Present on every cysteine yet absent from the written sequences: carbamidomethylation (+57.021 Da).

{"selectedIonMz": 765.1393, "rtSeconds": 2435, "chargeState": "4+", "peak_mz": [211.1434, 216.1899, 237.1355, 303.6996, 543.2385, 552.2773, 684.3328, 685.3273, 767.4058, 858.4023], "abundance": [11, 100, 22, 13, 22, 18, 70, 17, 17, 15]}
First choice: HVSKDTVPLLPNGHHPAFPGNGTPPNDKN
Posterior probability: 60%
Explained peaks: 684.3328 -> y6, 237.1355 -> b2, 767.4058 -> b7, 543.2385 -> int(PNGHH), 552.2773 -> int(PPNDK)

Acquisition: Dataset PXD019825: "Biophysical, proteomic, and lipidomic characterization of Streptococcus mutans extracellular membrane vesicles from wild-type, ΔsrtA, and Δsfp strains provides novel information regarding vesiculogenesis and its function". The sample derives from Streptococcus mutans serotype C. Enzyme used for proteolysis: trypsin. Instrument of acquisition: Q Exactive HF.